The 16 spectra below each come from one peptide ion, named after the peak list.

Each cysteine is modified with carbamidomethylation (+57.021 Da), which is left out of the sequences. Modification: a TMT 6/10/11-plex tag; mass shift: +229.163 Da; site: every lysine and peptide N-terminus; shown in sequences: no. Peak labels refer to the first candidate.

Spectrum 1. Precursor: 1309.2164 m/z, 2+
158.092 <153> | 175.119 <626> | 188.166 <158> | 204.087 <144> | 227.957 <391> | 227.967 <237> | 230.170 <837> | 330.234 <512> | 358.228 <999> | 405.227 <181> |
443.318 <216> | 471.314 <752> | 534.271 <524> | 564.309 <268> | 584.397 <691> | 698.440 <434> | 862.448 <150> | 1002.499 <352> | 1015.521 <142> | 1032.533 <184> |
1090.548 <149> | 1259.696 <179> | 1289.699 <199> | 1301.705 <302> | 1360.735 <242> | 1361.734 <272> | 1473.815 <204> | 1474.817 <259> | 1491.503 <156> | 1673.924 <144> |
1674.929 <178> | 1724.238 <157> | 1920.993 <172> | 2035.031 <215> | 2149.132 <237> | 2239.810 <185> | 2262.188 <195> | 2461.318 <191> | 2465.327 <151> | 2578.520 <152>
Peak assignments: 358.228 -> b1; 230.170 -> whole tag; 471.314 -> b2; 584.397 -> b3; 175.119 -> y1; 534.271 -> y4; 330.234 -> a1; 698.440 -> b4; 443.318 -> a2; 1032.533 -> b7; 405.227 -> y3; 158.092 -> y1-NH3
Shortlist: {"QILNSCSIIASNLLLVDEVMR": "90%"}
Theoretical neutral mass: 2616.4182 Da
Backbone bonds with an ion: 8 of 20
From protein: Chaperonin containing TCP1 subunit 6 (CCT6, Q9VXQ5)
Measured neutral mass: 2616.418 Da

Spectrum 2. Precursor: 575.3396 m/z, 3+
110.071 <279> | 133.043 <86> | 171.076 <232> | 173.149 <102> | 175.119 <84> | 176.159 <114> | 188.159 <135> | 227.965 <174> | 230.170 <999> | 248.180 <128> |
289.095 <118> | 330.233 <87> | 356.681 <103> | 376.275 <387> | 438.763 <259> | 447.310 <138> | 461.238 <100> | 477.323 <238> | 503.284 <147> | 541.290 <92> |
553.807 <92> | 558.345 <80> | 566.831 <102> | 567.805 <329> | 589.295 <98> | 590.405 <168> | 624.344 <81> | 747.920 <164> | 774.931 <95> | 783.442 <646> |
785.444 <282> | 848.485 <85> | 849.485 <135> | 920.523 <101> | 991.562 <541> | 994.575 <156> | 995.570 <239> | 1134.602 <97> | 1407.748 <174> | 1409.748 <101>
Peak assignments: 230.170 -> whole tag; 376.275 -> y1; 567.805 -> b6^2+; 438.763 -> b4^2+; 477.323 -> y2; 590.405 -> y3; 503.284 -> b5^2+; 1134.602 -> b6; 848.485 -> y5; 624.344 -> b7^2+
Shortlist: {"SSKDEEITK": "99%"}
Theoretical neutral mass: 1722.9972 Da
Backbone bonds with an ion: 5 of 8
From protein: Rho-associated protein kinase (Rok, Q9U779)
Measured neutral mass: 1722.997 Da

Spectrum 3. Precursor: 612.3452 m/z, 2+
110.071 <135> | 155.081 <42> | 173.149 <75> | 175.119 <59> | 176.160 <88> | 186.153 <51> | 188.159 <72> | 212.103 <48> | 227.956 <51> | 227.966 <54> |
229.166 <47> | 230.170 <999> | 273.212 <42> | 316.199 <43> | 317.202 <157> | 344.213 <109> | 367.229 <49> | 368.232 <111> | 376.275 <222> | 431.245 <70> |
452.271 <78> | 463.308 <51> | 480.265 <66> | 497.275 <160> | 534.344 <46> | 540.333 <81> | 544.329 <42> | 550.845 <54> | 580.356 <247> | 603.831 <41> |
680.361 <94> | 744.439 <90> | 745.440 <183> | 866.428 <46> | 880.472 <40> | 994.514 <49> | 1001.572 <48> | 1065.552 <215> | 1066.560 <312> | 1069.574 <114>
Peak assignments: 230.170 -> whole tag; 376.275 -> y1; 344.213 -> b1; 680.361 -> y4; 431.245 -> b2; 544.329 -> b3; 603.831 -> precursor-NH3^2+; 880.472 -> y6
Shortlist: {"NSLSGCK": "90%"}
Theoretical neutral mass: 1222.6746 Da
Backbone bonds with an ion: 4 of 6
Measured neutral mass: 1222.676 Da

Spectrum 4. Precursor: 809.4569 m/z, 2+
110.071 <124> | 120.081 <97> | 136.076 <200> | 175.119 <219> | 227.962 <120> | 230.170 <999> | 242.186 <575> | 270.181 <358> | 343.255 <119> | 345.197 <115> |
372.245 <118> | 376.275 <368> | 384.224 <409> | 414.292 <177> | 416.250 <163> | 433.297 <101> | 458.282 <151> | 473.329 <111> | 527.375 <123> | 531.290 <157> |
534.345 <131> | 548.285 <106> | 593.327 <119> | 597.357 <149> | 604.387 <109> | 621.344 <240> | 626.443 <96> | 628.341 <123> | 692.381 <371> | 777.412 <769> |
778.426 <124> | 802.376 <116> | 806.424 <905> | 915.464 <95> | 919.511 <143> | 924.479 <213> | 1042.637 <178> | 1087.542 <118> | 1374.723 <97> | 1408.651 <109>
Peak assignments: 230.170 -> whole tag; 376.275 -> y1; 1042.637 -> y7; 416.250 -> b1; 593.327 -> y8-NH3^2+; 802.376 -> b4; 604.387 -> y3; 548.285 -> a2; 915.464 -> b5
Shortlist: {"WCPELVVEK": "90%"}
Theoretical neutral mass: 1616.9002 Da
Backbone bonds with an ion: 6 of 8
From protein: SWI/SNF-related matrix-associated actin-dependent regulator of chromatin subfamily A containing DEAD/H box 1 homolog (Etl1, Q9VL72)
Measured neutral mass: 1616.899 Da

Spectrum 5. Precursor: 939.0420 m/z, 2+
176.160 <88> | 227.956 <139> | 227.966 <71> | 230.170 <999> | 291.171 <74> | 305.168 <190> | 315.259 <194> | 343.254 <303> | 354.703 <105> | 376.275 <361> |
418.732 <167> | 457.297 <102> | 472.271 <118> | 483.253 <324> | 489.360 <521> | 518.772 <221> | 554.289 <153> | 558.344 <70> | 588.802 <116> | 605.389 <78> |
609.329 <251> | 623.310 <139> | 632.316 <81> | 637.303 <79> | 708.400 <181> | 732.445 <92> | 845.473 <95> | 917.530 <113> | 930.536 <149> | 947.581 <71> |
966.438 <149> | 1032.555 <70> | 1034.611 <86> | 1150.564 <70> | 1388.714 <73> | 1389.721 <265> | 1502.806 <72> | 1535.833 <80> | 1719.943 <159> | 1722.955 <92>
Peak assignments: 230.170 -> whole tag; 489.360 -> y2; 376.275 -> y1; 343.254 -> b1; 315.259 -> a1; 457.297 -> b2; 732.445 -> y4; 1388.714 -> b11; 1032.555 -> b8; 558.344 -> b3
Shortlist: {"INTGTQSTLQDLK": "99%"}
Theoretical neutral mass: 1876.0671 Da
Backbone bonds with an ion: 7 of 12
From protein: Nuclear pore complex protein Nup160 homolog (Nup160, Q9VKJ3)
Measured neutral mass: 1876.069 Da

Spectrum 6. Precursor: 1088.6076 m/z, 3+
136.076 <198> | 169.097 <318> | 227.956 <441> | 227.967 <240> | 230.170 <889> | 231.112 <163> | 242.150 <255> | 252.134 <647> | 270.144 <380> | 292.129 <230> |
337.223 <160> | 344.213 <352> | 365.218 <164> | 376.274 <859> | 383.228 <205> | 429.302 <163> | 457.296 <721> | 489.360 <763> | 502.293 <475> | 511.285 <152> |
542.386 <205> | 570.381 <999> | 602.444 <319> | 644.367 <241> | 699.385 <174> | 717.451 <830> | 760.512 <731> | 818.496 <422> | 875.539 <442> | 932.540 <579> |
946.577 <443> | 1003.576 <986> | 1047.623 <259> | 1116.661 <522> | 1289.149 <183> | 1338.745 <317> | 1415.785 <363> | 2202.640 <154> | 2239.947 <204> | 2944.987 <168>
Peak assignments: 570.381 -> b3; 1003.576 -> b7; 230.170 -> whole tag; 376.274 -> y1; 717.451 -> b4; 489.360 -> y2; 760.512 -> y5; 457.296 -> b2; 252.134 -> int(PAT-H2O); 932.540 -> b6; 1116.661 -> b8; 946.577 -> y7; 875.539 -> y6; 818.496 -> b5; 270.144 -> int(PAT); 1415.785 -> b11; 344.213 -> b1; 602.444 -> y3; 169.097 -> int(PA); 1338.745 -> y10; 1047.623 -> y8; 242.150 -> int(IQ); 292.129 -> int(QY); 542.386 -> a3; 383.228 -> int(PATI); 136.076 -> Y immonium; 429.302 -> a2; 511.285 -> int(PATIQ)
Shortlist: {"NIIFTNAINGQPATIQYQTADGTILK": "99%"}
Theoretical neutral mass: 3262.7967 Da
Backbone bonds with an ion: 17 of 25
From protein: Transcription factor Clamp (Clamp, Q9V9N4)
Measured neutral mass: 3262.801 Da

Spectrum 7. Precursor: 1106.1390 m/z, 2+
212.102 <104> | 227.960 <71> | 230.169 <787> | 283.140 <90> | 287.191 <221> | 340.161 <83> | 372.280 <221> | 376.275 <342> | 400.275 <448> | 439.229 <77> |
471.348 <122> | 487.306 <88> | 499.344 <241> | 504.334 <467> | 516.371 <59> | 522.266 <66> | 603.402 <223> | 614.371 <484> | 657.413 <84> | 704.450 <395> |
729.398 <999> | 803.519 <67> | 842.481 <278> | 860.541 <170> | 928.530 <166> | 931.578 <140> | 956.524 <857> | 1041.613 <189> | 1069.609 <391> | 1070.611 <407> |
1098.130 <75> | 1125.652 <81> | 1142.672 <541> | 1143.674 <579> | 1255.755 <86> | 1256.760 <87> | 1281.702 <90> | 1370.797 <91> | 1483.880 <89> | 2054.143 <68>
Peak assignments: 729.398 -> b5; 956.524 -> b7; 230.169 -> whole tag; 1143.674 -> y9 isotope; 1142.672 -> y9; 614.371 -> b4; 504.334 -> y2; 400.275 -> b2; 1070.611 -> b8 isotope; 704.450 -> y4; 1069.609 -> b8; 376.275 -> y1; 842.481 -> b6; 499.344 -> b3; 603.402 -> y3; 287.191 -> b1; 372.280 -> a2; 1041.613 -> a8; 860.541 -> y6; 928.530 -> a7; 931.578 -> y7; 471.348 -> a3; 212.102 -> int(PN); 283.140 -> int(PNA); 487.306 -> y2-NH3; 1256.760 -> y10 isotope; 1255.755 -> y10; 340.161 -> int(PNAG); 1125.652 -> y9-NH3; 439.229 -> int(NLPN); 803.519 -> y5
Shortlist: {"GLVDDLNLPNAGVTVQK": "99%"}
Theoretical neutral mass: 2210.2676 Da
Backbone bonds with an ion: 15 of 16
From protein: Thioredoxin reductase 1, mitochondrial (Trxr1, P91938)
Measured neutral mass: 2210.263 Da

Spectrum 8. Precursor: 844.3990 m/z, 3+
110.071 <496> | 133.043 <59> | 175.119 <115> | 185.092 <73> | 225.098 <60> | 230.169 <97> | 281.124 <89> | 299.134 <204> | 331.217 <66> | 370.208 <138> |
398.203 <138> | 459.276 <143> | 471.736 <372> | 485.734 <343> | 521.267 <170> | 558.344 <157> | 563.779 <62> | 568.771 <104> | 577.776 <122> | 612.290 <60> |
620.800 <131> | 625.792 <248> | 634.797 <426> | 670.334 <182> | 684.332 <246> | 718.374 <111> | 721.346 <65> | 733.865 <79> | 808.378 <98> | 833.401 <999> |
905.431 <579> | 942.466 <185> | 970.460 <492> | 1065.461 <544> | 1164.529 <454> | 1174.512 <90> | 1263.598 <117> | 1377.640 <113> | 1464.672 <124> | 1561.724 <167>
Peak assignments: 833.401 -> b5; 905.431 -> y9; 1065.461 -> y10; 110.071 -> H immonium; 970.460 -> b6; 1164.529 -> y11; 634.797 -> b9^2+; 485.734 -> b6^2+; 625.792 -> b9-H2O^2+; 684.332 -> b10^2+; 299.134 -> int(PSN); 942.466 -> a6; 521.267 -> y5; 1561.724 -> y15; 558.344 -> b3; 459.276 -> b2; 398.203 -> int(PSNV); 1464.672 -> y14; 577.776 -> b8^2+; 1263.598 -> y12; 175.119 -> y1; 1377.640 -> y13; 718.374 -> b4; 568.771 -> b8-H2O^2+; 808.378 -> y8; 230.169 -> whole tag; 281.124 -> int(PSN-H2O); 733.865 -> b11^2+; 185.092 -> int(PS); 331.217 -> b1; 721.346 -> y7; 133.043 -> C(cam) immonium
Shortlist: {"TQVCDHPSNVVCPSAESASTR": "99%"}
Theoretical neutral mass: 2530.1743 Da
Backbone bonds with an ion: 16 of 20
Measured neutral mass: 2530.175 Da

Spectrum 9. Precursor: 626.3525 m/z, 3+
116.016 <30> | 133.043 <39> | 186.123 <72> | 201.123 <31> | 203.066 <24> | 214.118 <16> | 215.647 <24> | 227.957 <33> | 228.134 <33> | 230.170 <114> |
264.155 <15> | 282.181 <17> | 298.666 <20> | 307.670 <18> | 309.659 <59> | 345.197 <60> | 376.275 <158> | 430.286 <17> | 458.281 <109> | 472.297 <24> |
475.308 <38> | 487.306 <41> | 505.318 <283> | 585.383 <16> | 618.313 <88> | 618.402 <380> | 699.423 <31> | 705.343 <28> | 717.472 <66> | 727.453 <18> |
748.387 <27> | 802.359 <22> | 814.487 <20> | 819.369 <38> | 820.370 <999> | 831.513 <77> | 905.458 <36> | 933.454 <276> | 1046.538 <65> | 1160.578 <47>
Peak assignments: 820.370 -> b5; 618.402 -> y3; 505.318 -> y2; 933.454 -> b6; 376.275 -> y1; 230.170 -> whole tag; 458.281 -> b2; 618.313 -> b3; 831.513 -> y5; 186.123 -> int(NV-CO); 717.472 -> y4; 1046.538 -> b7; 345.197 -> b1; 1160.578 -> b8; 487.306 -> y2-H2O; 133.043 -> C(cam) immonium; 905.458 -> a6; 228.134 -> int(LN); 705.343 -> b4; 203.066 -> int(SD); 802.359 -> b5-H2O; 814.487 -> y5-NH3; 430.286 -> a2; 214.118 -> int(NV)
Shortlist: {"DICSDILNVLEK": "99%"}
Theoretical neutral mass: 1876.0381 Da
Backbone bonds with an ion: 11 of 11
Measured neutral mass: 1876.036 Da

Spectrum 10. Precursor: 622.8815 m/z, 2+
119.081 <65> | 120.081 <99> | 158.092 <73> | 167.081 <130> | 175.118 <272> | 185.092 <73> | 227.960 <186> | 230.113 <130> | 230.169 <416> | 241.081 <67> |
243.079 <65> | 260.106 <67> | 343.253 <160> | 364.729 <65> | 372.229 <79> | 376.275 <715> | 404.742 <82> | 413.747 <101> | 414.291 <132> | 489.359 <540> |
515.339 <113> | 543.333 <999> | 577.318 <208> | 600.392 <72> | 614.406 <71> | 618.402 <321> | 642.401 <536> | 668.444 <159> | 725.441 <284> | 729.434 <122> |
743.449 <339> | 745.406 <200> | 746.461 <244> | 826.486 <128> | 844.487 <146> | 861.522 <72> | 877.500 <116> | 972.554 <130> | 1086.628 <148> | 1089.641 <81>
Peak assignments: 230.169 -> whole tag; 175.118 -> y1; 577.318 -> b3; 745.406 -> b5; 668.444 -> y6; 120.081 -> F immonium; 158.092 -> y1-NH3
Shortlist: {"FAEPAVLLR": "90%"}
Theoretical neutral mass: 1243.7491 Da
Backbone bonds with an ion: 3 of 8
From protein: Nitrilase and fragile histidine triad fusion protein NitFhit (NitFhit, O76464)
Measured neutral mass: 1243.748 Da

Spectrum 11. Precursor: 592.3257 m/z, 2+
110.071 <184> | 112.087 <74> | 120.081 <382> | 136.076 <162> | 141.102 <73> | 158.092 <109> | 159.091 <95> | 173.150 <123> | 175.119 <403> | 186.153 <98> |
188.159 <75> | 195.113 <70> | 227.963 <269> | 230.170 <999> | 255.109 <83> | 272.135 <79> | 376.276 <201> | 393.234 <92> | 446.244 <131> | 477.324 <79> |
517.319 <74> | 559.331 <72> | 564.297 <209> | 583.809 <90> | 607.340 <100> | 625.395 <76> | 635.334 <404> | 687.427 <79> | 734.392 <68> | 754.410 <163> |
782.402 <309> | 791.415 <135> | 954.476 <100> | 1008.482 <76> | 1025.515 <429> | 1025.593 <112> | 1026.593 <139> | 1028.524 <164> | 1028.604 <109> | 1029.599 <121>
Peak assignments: 230.170 -> whole tag; 635.334 -> b4; 175.119 -> y1; 120.081 -> F immonium; 782.402 -> b5; 564.297 -> b3; 754.410 -> a5; 136.076 -> Y immonium; 791.415 -> y7; 158.092 -> y1-NH3; 607.340 -> a4; 393.234 -> b1; 583.809 -> precursor-NH3^2+; 272.135 -> y2-NH3; 112.087 -> R-NH3 immonium; 734.392 -> y6
Shortlist: {"YGNAFLNR": "99%"}
Theoretical neutral mass: 1182.6348 Da
Backbone bonds with an ion: 6 of 7
From protein: AT21416p (Past1, Q8T8W3)
Measured neutral mass: 1182.637 Da

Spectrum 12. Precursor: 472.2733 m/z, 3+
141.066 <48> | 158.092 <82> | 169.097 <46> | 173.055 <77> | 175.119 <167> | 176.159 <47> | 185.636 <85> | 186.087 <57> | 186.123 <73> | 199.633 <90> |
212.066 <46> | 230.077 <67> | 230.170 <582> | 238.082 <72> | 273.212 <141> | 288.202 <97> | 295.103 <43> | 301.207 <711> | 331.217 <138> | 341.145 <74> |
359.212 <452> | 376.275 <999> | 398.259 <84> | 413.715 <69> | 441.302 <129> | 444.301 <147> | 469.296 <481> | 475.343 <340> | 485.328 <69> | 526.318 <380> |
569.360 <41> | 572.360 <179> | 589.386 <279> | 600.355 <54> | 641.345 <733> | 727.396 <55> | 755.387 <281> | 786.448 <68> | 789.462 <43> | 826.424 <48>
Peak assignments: 376.275 -> y1; 641.345 -> b5; 301.207 -> b1; 230.170 -> whole tag; 469.296 -> b3; 526.318 -> b4; 475.343 -> y2; 755.387 -> b6; 589.386 -> y3; 572.360 -> y3-NH3; 273.212 -> a1; 441.302 -> a3; 398.259 -> b2; 158.092 -> int(NA-CO); 173.055 -> int(GD); 341.145 -> int(PAGD); 230.077 -> int(DN); 186.087 -> int(NA); 727.396 -> a6; 826.424 -> b7; 169.097 -> int(PA)
Shortlist: {"APAGDNANVK": "99%"}
Theoretical neutral mass: 1413.7982 Da
Backbone bonds with an ion: 9 of 9
From protein: RE02040p (TwdlY, Q8IR10)
Measured neutral mass: 1413.798 Da

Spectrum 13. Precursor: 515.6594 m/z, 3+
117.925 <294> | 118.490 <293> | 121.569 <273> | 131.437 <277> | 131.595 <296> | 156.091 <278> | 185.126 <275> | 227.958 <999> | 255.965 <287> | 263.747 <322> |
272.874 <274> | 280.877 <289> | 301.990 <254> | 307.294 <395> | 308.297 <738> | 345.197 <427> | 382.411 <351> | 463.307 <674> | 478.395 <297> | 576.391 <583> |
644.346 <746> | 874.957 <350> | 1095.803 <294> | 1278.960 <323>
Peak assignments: 644.346 -> b4; 463.307 -> y2; 576.391 -> y3; 345.197 -> b1
Shortlist: {"DLDALIVISK": "90%"}
Theoretical neutral mass: 1543.9591 Da
Backbone bonds with an ion: 4 of 9
Measured neutral mass: 1543.956 Da

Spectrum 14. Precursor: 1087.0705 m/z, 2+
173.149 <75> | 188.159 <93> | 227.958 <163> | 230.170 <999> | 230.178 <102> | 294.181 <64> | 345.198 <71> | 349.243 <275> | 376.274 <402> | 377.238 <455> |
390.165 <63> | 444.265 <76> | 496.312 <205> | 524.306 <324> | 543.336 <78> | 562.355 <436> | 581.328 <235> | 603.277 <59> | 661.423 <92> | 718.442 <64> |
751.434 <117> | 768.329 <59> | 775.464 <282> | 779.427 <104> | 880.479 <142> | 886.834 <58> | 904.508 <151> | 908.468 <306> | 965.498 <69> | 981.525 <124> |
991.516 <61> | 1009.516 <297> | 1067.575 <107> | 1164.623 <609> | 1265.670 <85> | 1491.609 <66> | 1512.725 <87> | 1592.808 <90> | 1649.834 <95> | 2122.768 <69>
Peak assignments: 230.170 -> whole tag; 1164.623 -> y8; 377.238 -> b1; 562.355 -> y2; 376.274 -> y1; 524.306 -> b2; 908.468 -> b6; 1009.516 -> b7; 775.464 -> y5; 349.243 -> a1; 581.328 -> b3; 496.312 -> a2; 904.508 -> y6; 880.479 -> a6; 981.525 -> a7; 751.434 -> a5; 1067.575 -> y7; 779.427 -> b5; 1649.834 -> y13; 661.423 -> y3; 1592.808 -> y12; 1512.725 -> b12; 1265.670 -> y9; 718.442 -> y4; 390.165 -> int(PYE); 603.277 -> int(PYEGGV)
Shortlist: {"FFGPTETPYEGGVWK": "99%"}
Theoretical neutral mass: 2172.1297 Da
Backbone bonds with an ion: 13 of 14
From protein: Ubiquitin-conjugating enzyme E2 H (UbcE2H, Q7JW03)
Measured neutral mass: 2172.126 Da

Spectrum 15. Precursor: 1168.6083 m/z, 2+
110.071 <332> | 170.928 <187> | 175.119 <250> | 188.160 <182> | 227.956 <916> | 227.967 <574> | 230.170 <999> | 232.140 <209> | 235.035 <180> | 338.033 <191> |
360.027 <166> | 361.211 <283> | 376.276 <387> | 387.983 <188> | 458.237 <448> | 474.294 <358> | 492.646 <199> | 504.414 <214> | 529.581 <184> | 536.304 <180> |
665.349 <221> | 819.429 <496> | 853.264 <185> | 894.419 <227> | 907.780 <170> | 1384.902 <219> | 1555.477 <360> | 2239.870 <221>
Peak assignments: 230.170 -> whole tag; 819.429 -> b5; 376.276 -> y1; 474.294 -> b2; 361.211 -> b1; 894.419 -> y5; 665.349 -> y3; 536.304 -> y2
Shortlist: {"MLVMDLNSPIVNDECK": "90%"}
Theoretical neutral mass: 2335.1992 Da
Backbone bonds with an ion: 7 of 15
From protein: Innexin inx2 (Inx2, Q9V427)
Measured neutral mass: 2335.202 Da

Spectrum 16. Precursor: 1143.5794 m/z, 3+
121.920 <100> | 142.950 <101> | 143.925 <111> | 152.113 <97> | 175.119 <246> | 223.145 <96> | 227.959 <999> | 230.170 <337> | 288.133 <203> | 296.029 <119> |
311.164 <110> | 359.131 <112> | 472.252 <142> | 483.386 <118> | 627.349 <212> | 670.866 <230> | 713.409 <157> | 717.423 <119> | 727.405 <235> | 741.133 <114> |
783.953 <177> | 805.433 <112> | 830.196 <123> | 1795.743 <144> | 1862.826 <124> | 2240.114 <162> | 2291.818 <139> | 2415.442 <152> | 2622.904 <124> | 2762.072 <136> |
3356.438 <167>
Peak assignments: 230.170 -> whole tag; 175.119 -> y1; 727.405 -> b8^2+; 670.866 -> b7^2+; 627.349 -> b6^2+; 783.953 -> b9^2+; 472.252 -> y4; 1862.826 -> y16
Shortlist: {"YPNKYESIISTLCENLDTLDEPEAR": "90%"}
Theoretical neutral mass: 3427.7223 Da
Backbone bonds with an ion: 6 of 24
From protein: AP complex subunit beta (AP-1-2beta, Q24253)
Measured neutral mass: 3427.716 Da

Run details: The material is from Drosophila melanogaster. The sample: material: embryos; time: 18-24 h after egg laying; extract: anti-HA immunoprecipitation; mixed conditions: BRWD3-HA IP and Oregon-R control IP, 3 replicates each. The proteins had been digested by trypsin. Acquired on Orbitrap Fusion with HCD.